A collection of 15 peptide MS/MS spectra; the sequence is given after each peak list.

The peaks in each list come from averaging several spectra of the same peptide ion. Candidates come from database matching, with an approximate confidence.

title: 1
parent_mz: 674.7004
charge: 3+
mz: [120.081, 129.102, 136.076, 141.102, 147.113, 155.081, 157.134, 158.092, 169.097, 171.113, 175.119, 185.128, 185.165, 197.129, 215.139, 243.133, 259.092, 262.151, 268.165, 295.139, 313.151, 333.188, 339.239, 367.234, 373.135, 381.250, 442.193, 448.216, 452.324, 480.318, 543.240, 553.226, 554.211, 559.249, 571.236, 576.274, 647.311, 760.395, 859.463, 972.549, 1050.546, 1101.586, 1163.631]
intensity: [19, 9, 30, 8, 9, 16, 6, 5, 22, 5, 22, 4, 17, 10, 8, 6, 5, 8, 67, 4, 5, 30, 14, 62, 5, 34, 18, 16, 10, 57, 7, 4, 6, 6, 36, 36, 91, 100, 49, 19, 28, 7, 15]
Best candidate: PAVVIPTNEELVIAQDASR (0.99)
Mods: none
Molecular formula: C88H148N24O30
Intensity explained: 83%
Organism: Escherichia coli
Ions assigned:
m/z 141.10: a(2)
m/z 157.13: IA-CO internal
m/z 158.09: y(1)-NH3
m/z 169.10: b(2)
m/z 171.11: AV internal
m/z 175.12: y(1)
m/z 185.13: IA internal
m/z 215.14: EL-CO internal
m/z 243.13: EL internal
m/z 259.09: EE internal
m/z 262.15: y(2)
m/z 268.17: b(3)
m/z 295.14: PTN-H2O internal
m/z 313.15: PTN internal
m/z 333.19: y(3)
m/z 339.24: a(4)
m/z 367.23: b(4)
m/z 373.14: NEE internal
m/z 442.19: PTNE internal
m/z 448.22: y(4)
m/z 452.32: a(5)
m/z 480.32: b(5)
m/z 559.25: y(5)-NH3
m/z 571.24: PTNEE internal
m/z 576.27: y(5)
m/z 647.31: y(6)
m/z 760.40: y(7)
m/z 859.46: y(8)
m/z 972.55: y(9)
m/z 1050.55: b(10)
m/z 1101.59: y(10)
m/z 1163.63: b(11)

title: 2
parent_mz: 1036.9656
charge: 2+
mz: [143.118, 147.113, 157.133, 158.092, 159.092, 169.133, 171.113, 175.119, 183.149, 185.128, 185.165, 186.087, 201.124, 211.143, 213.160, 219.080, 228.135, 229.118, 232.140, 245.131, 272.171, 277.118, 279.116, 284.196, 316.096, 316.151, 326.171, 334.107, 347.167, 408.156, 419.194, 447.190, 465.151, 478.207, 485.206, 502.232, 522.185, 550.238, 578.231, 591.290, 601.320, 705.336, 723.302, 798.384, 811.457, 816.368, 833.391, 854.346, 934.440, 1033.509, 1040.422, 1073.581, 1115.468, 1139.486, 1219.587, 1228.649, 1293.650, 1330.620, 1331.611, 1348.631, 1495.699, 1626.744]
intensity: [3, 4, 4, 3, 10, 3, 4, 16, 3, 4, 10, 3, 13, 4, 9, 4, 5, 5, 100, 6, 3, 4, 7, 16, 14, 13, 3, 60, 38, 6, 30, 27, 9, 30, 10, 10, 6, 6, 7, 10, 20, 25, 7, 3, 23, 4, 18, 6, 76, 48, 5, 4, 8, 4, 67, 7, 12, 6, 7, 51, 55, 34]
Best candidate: MSDIMFEWVTQNIMN[Deamidated]GR (0.99)
Mods: deamidation on N15
Molecular formula: C89H137N23O28S3
Intensity explained: 81%
Organism: Escherichia coli
Ions assigned:
m/z 158.09: y(1)-NH3
m/z 159.09: imm. W
m/z 175.12: y(1)
m/z 201.12: VT internal
m/z 219.08: b(2)
m/z 228.14: NI internal
m/z 229.12: DI internal
m/z 232.14: y(2)
m/z 245.13: IM internal
m/z 277.12: FE internal
m/z 279.12: MF internal
m/z 316.10: b(3)-H2O
m/z 316.15: SDI internal
m/z 334.11: b(3)
m/z 347.17: y(3)
m/z 408.16: MFE internal
m/z 419.19: a(4)
m/z 447.19: b(4)
m/z 478.21: y(4)
m/z 550.24: a(5)
m/z 578.23: b(5)
m/z 591.29: y(5)
m/z 705.34: y(6)
m/z 816.37: y(7)-NH3
m/z 833.39: y(7)
m/z 854.35: b(7)
m/z 934.44: y(8)
m/z 1033.51: y(9)
m/z 1040.42: b(8)
m/z 1139.49: b(9)
m/z 1219.59: y(10)
m/z 1330.62: y(11)-H2O
m/z 1331.61: y(11)-NH3
m/z 1348.63: y(11)
m/z 1495.70: y(12)
m/z 1626.74: y(13)

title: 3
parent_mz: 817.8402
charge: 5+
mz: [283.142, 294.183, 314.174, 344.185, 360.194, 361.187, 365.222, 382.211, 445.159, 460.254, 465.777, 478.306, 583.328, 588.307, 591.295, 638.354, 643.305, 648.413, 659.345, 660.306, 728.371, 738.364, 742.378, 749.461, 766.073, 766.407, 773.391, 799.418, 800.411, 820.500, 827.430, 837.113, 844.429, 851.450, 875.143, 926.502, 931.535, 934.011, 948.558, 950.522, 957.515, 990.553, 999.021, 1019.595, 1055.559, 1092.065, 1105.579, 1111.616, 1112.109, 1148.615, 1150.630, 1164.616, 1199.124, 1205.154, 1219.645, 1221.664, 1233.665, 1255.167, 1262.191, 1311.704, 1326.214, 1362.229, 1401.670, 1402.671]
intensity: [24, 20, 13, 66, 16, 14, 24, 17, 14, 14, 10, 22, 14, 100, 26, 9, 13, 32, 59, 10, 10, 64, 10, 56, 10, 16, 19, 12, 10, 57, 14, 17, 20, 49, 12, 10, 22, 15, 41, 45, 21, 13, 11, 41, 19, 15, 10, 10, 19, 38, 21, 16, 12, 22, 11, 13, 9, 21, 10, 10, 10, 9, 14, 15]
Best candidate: NVSVNEPFFQGHFPGKPIFPGVLILEAMAQATGILAFK (0.90)
Mods: none
Molecular formula: C194H294N46O49S
Intensity explained: 34%
Organism: Escherichia coli
Ions assigned:
m/z 283.14: b(3)-H2O
m/z 294.18: y(2)
m/z 314.17: LEA internal
m/z 365.22: y(3)
m/z 382.21: b(4)-H2O
m/z 465.78: y(9)-H2O²⁺
m/z 478.31: y(4)
m/z 643.31: b(6)
m/z 648.41: y(6)
m/z 749.46: y(7)
m/z 799.42: b(22)³⁺
m/z 820.50: y(8)
m/z 837.11: b(23)³⁺
m/z 931.54: y(9)-NH3
m/z 948.56: y(9)
m/z 1019.60: y(10)
m/z 1150.63: y(11)
m/z 1221.66: y(12)
m/z 1255.17: b(23)²⁺
m/z 1311.70: b(24)²⁺

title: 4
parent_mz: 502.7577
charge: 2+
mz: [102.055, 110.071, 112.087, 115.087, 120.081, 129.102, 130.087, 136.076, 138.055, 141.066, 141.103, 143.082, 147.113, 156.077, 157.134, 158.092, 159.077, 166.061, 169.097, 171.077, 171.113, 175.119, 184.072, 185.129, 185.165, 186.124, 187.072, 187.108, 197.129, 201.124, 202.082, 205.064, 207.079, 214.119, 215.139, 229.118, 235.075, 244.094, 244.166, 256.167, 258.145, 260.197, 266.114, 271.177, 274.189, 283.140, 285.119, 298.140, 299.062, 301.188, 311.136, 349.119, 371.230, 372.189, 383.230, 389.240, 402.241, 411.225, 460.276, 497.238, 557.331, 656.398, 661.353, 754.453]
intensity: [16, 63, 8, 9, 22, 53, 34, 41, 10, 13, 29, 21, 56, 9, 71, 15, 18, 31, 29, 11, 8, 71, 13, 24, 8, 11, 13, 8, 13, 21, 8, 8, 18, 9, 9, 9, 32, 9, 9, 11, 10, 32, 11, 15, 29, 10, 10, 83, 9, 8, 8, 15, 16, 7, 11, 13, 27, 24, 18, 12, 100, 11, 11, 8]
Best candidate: M[Oxidation]SNVPAELK (0.99)
Mods: oxidation on M1
Molecular formula: C42H73N11O15S
Intensity explained: 40%
Organism: Escherichia coli
Ions assigned:
m/z 102.06: imm. E
m/z 129.10: y(1)-H2O
m/z 130.09: y(1)-NH3
m/z 147.11: y(1)
m/z 171.08: b(2)-CH4SO
m/z 207.08: a(2)
m/z 235.08: b(2)
m/z 260.20: y(2)
m/z 285.12: b(3)-CH4SO
m/z 298.14: PAE internal
m/z 349.12: b(3)
m/z 371.23: y(3)-H2O
m/z 389.24: y(3)
m/z 411.23: PAEL internal
m/z 460.28: y(4)
m/z 557.33: y(5)
m/z 656.40: y(6)

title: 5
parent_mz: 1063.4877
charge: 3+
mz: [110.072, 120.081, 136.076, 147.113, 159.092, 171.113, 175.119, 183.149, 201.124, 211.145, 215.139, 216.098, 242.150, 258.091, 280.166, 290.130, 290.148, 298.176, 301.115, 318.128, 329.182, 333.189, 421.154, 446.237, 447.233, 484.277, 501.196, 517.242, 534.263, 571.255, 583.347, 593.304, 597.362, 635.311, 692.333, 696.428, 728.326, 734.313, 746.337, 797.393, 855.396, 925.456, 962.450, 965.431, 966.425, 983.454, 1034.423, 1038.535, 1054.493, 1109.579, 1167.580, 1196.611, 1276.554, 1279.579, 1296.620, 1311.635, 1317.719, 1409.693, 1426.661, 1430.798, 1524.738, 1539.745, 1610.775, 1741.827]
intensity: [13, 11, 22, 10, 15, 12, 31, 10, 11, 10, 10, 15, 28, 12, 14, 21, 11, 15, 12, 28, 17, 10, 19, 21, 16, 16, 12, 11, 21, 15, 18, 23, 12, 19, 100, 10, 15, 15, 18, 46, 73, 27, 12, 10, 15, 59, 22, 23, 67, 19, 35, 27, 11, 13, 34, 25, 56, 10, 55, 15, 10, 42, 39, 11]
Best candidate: MWPLSMPC[Carbamidomethyl]YIAEGQDIELAQYGTSNTGR (0.99)
Mods: carbamidomethylation on C8
Molecular formula: C138H210N36O45S3
Intensity explained: 53%
Organism: Escherichia coli
Ions assigned:
m/z 136.08: imm. Y
m/z 159.09: imm. W
m/z 175.12: y(1)
m/z 183.15: PL-CO internal
m/z 201.12: LS internal
m/z 211.15: PL internal
m/z 216.10: NT internal
m/z 258.09: PC[Carbamidomethyl] internal
m/z 280.17: PLS-H2O internal
m/z 290.13: a(2)
m/z 298.18: PLS internal
m/z 301.12: GQD internal
m/z 318.13: b(2)
m/z 333.19: y(3)
m/z 421.15: PC[Carbamidomethyl]Y internal
m/z 447.23: y(4)
m/z 517.24: y(5)-NH3
m/z 534.26: y(5)
m/z 635.31: y(6)
m/z 692.33: y(7)
m/z 728.33: b(6)-H2O
m/z 734.31: PC[Carbamidomethyl]YIAE internal
m/z 746.34: b(6)
m/z 855.40: y(8)
m/z 966.43: y(9)-NH3
m/z 983.45: y(9)
m/z 1054.49: y(10)
m/z 1167.58: y(11)
m/z 1279.58: b(10)
m/z 1296.62: y(12)
m/z 1409.69: y(13)
m/z 1524.74: y(14)

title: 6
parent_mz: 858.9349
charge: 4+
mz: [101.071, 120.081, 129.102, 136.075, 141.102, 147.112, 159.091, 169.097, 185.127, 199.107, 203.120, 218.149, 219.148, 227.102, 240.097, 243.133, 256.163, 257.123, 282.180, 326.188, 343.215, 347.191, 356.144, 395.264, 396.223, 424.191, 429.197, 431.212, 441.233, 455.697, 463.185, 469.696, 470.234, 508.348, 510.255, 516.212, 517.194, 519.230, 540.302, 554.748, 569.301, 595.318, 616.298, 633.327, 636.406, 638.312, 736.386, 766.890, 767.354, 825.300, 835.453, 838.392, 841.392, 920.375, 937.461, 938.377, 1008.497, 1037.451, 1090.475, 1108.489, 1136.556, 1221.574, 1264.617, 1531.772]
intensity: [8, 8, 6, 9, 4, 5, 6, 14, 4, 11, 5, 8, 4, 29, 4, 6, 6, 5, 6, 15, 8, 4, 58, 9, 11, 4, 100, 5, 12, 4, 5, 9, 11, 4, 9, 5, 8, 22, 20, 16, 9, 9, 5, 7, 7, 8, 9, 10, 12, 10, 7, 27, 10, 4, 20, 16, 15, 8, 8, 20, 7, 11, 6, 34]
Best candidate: MTGGGFGGC[Carbamidomethyl]IVALIPEELVPAVQQAVAEQYEAK (0.99)
Mods: carbamidomethylation on C9
Molecular formula: C152H242N38O48S2
Intensity explained: 46%
Organism: Escherichia coli
Ions assigned:
m/z 101.07: imm. Q
m/z 120.08: imm. F
m/z 129.10: y(1)-H2O
m/z 136.08: imm. Y
m/z 147.11: y(1)
m/z 218.15: y(2)
m/z 347.19: y(3)
m/z 356.14: PEE internal
m/z 395.26: ALIP internal
m/z 396.22: PAVQ internal
m/z 510.26: y(4)
m/z 595.32: PAVQQA internal
m/z 638.31: y(5)
m/z 767.35: y(6)
m/z 825.30: b(9)
m/z 838.39: y(7)
m/z 920.38: b(10)-H2O
m/z 937.46: y(8)
m/z 938.38: b(10)
m/z 1008.50: y(9)
m/z 1037.45: b(11)
m/z 1090.48: b(12)-H2O
m/z 1108.49: b(12)
m/z 1136.56: y(10)
m/z 1221.57: b(13)
m/z 1264.62: y(11)
m/z 1531.77: y(14)

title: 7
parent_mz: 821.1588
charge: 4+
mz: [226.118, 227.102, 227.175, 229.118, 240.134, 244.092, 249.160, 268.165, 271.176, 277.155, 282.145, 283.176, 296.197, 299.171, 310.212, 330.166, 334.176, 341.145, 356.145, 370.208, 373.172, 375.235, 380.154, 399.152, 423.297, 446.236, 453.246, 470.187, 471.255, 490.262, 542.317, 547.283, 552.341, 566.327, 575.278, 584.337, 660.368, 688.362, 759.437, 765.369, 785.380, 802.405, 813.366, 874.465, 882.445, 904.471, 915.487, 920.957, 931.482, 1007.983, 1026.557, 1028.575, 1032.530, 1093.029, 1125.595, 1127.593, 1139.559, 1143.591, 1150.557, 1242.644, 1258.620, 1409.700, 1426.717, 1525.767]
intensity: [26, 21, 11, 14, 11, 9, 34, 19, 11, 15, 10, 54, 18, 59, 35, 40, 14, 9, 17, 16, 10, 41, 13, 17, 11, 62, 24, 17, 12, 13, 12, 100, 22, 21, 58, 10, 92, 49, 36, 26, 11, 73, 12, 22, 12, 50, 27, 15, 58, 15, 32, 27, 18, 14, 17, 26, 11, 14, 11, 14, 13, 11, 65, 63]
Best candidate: NALATIAQAQEESLGDN[Deamidated]KPADDLLNLEGVDR (0.85)
Mods: deamidation on N17
Molecular formula: C137H225N39O54
Intensity explained: 39%
Organism: Escherichia coli
Ions assigned:
m/z 271.18: a(3)
m/z 282.15: b(3)-NH3
m/z 299.17: b(3)
m/z 330.17: ESL internal
m/z 370.21: b(4)
m/z 373.17: SLGD internal
m/z 399.15: PADD internal
m/z 446.24: y(4)
m/z 453.25: b(5)-H2O
m/z 471.26: b(5)
m/z 566.33: b(6)-H2O
m/z 575.28: y(5)
m/z 584.34: b(6)
m/z 688.36: y(6)
m/z 785.38: y(7)-NH3
m/z 802.41: y(7)
m/z 915.49: y(8)
m/z 1028.58: y(9)
m/z 1125.60: y(10)-H2O
m/z 1143.59: y(10)
m/z 1150.56: y(21)²⁺
m/z 1258.62: y(11)
m/z 1409.70: y(13)-NH3
m/z 1426.72: y(13)

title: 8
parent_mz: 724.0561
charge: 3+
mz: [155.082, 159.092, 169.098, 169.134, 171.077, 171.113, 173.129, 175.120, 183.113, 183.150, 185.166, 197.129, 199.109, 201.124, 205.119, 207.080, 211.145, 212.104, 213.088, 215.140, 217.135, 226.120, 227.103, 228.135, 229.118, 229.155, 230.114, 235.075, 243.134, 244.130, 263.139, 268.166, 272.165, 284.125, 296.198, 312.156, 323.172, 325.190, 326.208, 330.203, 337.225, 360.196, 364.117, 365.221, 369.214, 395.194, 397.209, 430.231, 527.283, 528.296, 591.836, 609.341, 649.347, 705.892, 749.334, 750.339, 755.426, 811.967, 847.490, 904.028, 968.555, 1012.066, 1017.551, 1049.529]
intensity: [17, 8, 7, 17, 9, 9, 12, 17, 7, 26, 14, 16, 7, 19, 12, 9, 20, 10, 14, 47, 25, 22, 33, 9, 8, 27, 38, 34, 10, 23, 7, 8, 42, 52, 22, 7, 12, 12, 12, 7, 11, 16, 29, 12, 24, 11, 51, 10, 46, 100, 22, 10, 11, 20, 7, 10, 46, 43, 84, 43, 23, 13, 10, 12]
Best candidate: M[Oxidation]SEIAIVLDEAERLNVVPR (0.99)
Mods: oxidation on M1
Molecular formula: C93H160N26O31S
Intensity explained: 31%
Organism: Escherichia coli
Ions assigned:
m/z 171.08: b(2)-CH4SO
m/z 175.12: y(1)
m/z 207.08: a(2)
m/z 235.08: b(2)
m/z 296.20: VVP internal
m/z 364.12: b(3)
m/z 591.84: y(10)²⁺
m/z 649.35: y(11)²⁺
m/z 705.89: y(12)²⁺
m/z 755.43: y(13)²⁺
m/z 811.97: y(14)²⁺
m/z 847.49: y(15)²⁺
m/z 904.03: y(16)²⁺
m/z 968.56: y(17)²⁺
m/z 1012.07: y(18)²⁺

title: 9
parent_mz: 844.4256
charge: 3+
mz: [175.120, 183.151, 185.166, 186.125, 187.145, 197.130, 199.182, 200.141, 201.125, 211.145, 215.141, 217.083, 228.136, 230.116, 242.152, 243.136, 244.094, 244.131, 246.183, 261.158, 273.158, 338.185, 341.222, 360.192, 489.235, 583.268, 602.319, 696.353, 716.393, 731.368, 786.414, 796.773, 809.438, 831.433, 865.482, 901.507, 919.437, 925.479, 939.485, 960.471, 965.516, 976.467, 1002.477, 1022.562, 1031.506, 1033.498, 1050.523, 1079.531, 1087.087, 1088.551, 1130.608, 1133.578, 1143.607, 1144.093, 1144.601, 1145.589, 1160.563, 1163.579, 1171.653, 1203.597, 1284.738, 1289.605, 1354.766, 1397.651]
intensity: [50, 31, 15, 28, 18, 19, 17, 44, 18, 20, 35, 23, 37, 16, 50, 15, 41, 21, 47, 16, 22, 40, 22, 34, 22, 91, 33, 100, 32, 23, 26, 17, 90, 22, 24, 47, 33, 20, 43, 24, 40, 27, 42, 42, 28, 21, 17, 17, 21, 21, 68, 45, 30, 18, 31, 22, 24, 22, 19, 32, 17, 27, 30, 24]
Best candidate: NLLKELGFNNVEEAEDGVDALNK (0.99)
Mods: none
Molecular formula: C109H175N29O40
Intensity explained: 21%
Organism: Escherichia coli
Ions assigned:
m/z 200.14: a(2)
m/z 228.14: b(2)
m/z 244.13: y(2)-NH3
m/z 261.16: y(2)
m/z 341.22: b(3)
m/z 716.39: y(7)
m/z 786.41: b(14)²⁺
m/z 831.43: y(8)
m/z 960.47: y(9)
m/z 1031.51: y(10)
m/z 1079.53: b(20)²⁺
m/z 1143.61: b(10)
m/z 1144.60: b(10)+i
m/z 1145.59: b(10)+2i
m/z 1160.56: y(11)
m/z 1289.61: y(12)

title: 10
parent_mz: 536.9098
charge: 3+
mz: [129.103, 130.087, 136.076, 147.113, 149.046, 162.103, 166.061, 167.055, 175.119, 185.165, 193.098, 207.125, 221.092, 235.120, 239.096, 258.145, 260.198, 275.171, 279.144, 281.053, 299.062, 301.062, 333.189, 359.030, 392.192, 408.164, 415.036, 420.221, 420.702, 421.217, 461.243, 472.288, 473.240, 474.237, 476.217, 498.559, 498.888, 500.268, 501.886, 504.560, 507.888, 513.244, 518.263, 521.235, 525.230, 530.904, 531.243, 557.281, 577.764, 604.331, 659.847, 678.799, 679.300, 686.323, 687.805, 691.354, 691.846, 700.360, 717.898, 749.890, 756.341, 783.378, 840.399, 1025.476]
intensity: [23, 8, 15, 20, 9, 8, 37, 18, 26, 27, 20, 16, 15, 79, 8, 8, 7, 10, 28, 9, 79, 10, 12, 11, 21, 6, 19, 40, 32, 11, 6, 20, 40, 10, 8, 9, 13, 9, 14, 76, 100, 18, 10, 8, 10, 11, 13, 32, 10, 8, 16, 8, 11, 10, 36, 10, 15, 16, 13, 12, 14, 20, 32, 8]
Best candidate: PHGYEGQGPEHSSAR (0.99)
Mods: none
Molecular formula: C67H97N23O24
Intensity explained: 45%
Organism: Escherichia coli
Ions assigned:
m/z 136.08: imm. Y
m/z 175.12: y(1)
m/z 207.13: a(2)
m/z 235.12: b(2)
m/z 279.14: y(5)²⁺
m/z 333.19: y(3)
m/z 392.19: y(7)²⁺
m/z 420.22: y(4)
m/z 420.70: y(8)²⁺
m/z 476.22: y(9)-NH3²⁺
m/z 504.56: y(14)³⁺
m/z 513.24: y(10)²⁺
m/z 530.90: p-H2O³⁺
m/z 531.24: p-H2O³⁺+i
m/z 557.28: y(5)
m/z 577.76: y(11)²⁺
m/z 678.80: y(13)-H2O²⁺
m/z 679.30: y(13)-NH3²⁺
m/z 686.32: y(6)
m/z 687.81: y(13)²⁺
m/z 756.34: y(14)²⁺
m/z 783.38: y(7)
m/z 840.40: y(8)
m/z 1025.48: y(10)

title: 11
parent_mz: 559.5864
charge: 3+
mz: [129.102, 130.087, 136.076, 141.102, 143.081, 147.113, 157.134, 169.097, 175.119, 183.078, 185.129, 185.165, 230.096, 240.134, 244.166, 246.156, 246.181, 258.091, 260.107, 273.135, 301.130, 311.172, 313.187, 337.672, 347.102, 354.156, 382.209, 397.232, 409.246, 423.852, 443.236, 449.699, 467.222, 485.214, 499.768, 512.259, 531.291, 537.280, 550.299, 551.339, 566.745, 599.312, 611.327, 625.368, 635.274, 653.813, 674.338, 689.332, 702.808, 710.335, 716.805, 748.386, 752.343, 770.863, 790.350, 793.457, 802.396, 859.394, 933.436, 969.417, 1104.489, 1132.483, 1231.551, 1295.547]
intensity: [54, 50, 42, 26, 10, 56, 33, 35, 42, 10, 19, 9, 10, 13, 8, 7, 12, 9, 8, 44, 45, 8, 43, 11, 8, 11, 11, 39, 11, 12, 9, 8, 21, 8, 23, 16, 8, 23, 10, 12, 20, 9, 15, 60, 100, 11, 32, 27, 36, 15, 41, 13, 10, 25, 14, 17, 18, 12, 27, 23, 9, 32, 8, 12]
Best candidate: PC[Carbamidomethyl]GELDEQHVEHAR (0.90)
Mods: carbamidomethylation on C2
Molecular formula: C68H105N23O25S
Intensity explained: 10%
Organism: Escherichia coli
Ions assigned:
m/z 175.12: y(1)
m/z 230.10: a(2)
m/z 246.16: y(2)
m/z 258.09: b(2)
m/z 512.26: y(4)
m/z 611.33: y(5)
m/z 710.34: y(12)²⁺
m/z 748.39: y(6)
m/z 790.35: y(13)²⁺

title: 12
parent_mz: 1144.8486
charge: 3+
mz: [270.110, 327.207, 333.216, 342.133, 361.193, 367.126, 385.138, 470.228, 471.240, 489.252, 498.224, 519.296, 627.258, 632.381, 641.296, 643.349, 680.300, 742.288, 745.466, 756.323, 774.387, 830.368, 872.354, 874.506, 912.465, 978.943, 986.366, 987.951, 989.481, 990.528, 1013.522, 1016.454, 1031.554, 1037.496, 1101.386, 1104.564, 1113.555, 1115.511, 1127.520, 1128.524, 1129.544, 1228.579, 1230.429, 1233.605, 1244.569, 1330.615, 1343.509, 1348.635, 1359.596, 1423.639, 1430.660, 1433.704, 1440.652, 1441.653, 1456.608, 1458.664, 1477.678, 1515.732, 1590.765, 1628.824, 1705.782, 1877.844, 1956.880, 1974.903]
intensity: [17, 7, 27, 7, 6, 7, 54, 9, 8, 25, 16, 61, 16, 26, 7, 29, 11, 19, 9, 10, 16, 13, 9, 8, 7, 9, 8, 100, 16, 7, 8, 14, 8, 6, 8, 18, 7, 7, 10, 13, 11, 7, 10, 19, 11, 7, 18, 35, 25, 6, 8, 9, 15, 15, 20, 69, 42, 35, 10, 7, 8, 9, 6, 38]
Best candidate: MTKQPEDWLDDVPGDDIEDEDDEIIWVSK (0.99)
Mods: none
Molecular formula: C149H222N34O57S
Intensity explained: 70%
Organism: Escherichia coli
Ions assigned:
m/z 270.11: PGD internal
m/z 333.22: y(3)
m/z 342.13: PED internal
m/z 361.19: b(3)
m/z 385.14: PGDD internal
m/z 471.24: b(4)-H2O
m/z 489.25: b(4)
m/z 498.22: PGDDI internal
m/z 519.30: y(4)
m/z 627.26: PGDDIE internal
m/z 632.38: y(5)
m/z 641.30: PEDWL internal
m/z 680.30: b(11)²⁺
m/z 745.47: y(6)
m/z 756.32: PEDWLD internal
m/z 874.51: y(7)
m/z 978.94: y(17)-H2O²⁺
m/z 987.95: y(17)²⁺
m/z 1016.45: b(8)
m/z 1104.56: y(9)
m/z 1129.54: b(9)
m/z 1233.61: y(10)
m/z 1244.57: b(10)
m/z 1330.62: y(11)-H2O
m/z 1348.64: y(11)
m/z 1359.60: b(11)
m/z 1430.66: a(12)
m/z 1440.65: b(12)-H2O
m/z 1441.65: b(12)-H2O+i
m/z 1458.66: b(12)
m/z 1477.68: y(12)
m/z 1590.77: y(13)
m/z 1705.78: y(14)
m/z 1877.84: y(16)
m/z 1956.88: y(17)-H2O
m/z 1974.90: y(17)

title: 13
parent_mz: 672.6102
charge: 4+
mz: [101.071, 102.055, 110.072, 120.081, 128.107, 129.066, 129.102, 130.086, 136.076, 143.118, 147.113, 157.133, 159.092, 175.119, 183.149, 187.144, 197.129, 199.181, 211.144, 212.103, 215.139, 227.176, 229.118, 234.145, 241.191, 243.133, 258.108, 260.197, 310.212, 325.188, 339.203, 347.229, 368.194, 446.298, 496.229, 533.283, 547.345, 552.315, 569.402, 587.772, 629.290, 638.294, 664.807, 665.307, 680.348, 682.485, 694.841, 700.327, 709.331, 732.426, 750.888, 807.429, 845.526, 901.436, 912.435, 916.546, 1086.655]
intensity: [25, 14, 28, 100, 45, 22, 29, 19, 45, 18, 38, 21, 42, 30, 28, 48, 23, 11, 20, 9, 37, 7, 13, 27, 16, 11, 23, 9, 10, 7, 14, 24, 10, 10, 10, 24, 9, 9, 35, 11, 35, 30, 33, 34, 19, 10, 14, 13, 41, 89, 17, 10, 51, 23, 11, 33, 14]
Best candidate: NPFHPFATFDTAALAGLALGQTVLSK (0.99)
Mods: none
Molecular formula: C125H191N31O35
Intensity explained: 52%
Organism: Escherichia coli
Ions assigned:
m/z 101.07: imm. Q
m/z 110.07: imm. H
m/z 120.08: imm. F
m/z 129.07: AG internal
m/z 129.10: y(1)-H2O
m/z 130.09: y(1)-NH3
m/z 147.11: y(1)
m/z 212.10: b(2)
m/z 215.14: y(4)-NH3²⁺
m/z 234.15: y(2)
m/z 347.23: y(3)
m/z 446.30: y(4)
m/z 496.23: b(4)
m/z 547.35: y(5)
m/z 587.77: b(10)²⁺
m/z 629.29: b(11)-H2O²⁺
m/z 638.29: b(11)²⁺
m/z 664.81: b(12)-H2O²⁺
m/z 665.31: b(12)-H2O²⁺+i
m/z 700.33: b(13)-H2O²⁺
m/z 709.33: b(13)²⁺
m/z 732.43: y(7)
m/z 912.44: b(8)
m/z 916.55: y(9)
m/z 1086.66: y(11)

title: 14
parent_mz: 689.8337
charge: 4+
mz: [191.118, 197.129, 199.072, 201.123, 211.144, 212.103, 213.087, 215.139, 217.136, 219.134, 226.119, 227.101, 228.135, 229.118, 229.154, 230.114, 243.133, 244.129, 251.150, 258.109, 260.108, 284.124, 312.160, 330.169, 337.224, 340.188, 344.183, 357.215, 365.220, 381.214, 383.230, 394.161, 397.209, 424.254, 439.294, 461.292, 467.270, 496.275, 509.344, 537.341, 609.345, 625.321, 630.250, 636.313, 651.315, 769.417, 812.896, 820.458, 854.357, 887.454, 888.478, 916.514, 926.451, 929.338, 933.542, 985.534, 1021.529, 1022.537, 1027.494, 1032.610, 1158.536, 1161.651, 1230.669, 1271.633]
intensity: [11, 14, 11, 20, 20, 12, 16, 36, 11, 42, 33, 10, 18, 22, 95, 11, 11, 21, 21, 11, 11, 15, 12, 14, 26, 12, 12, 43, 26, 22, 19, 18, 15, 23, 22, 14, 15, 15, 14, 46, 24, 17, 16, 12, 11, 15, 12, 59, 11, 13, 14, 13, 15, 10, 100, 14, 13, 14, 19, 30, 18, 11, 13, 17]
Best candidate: NNTANDLQLMQEILMTFQHETHK (0.90)
Mods: none
Molecular formula: C117H186N34O39S2
Intensity explained: 10%
Organism: Escherichia coli
Ions assigned:
m/z 630.25: b(6)
m/z 636.31: y(10)²⁺
m/z 651.32: y(5)
m/z 812.90: y(13)-NH3²⁺
m/z 854.36: b(8)-NH3
m/z 926.45: y(7)
m/z 1027.49: y(8)
m/z 1158.54: y(9)
m/z 1271.63: y(10)

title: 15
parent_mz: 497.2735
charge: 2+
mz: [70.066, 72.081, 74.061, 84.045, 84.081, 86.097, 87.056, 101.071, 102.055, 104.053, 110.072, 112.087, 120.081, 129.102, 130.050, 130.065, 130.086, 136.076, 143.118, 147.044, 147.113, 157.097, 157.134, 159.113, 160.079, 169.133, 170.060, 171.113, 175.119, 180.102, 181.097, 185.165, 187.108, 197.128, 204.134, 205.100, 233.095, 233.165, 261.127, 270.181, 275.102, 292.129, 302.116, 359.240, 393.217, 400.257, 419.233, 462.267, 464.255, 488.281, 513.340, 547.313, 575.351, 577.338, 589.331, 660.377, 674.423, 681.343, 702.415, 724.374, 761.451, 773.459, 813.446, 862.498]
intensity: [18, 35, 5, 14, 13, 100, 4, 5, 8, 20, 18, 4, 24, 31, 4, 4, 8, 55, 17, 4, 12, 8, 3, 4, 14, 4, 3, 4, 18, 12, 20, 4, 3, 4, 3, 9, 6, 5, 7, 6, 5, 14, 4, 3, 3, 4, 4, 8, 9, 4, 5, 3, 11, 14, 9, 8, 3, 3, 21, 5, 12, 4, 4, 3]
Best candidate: MTSVISSLR (0.98)
Mods: none
Molecular formula: C41H76N12O14S
Intensity explained: 36%
Organism: Escherichia coli
Ions assigned:
m/z 72.08: imm. V
m/z 74.06: imm. T
m/z 86.10: imm. L/I
m/z 104.05: imm. M
m/z 112.09: imm. R-NH3
m/z 175.12: y(1)
m/z 205.10: a(2)
m/z 233.10: b(2)
m/z 292.13: a(3)
m/z 302.12: b(3)-H2O
m/z 462.27: y(4)
m/z 575.35: y(5)
m/z 674.42: y(6)
m/z 761.45: y(7)
m/z 862.50: y(8)

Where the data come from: Source organism: Escherichia coli. The method of fragmentation was HCD.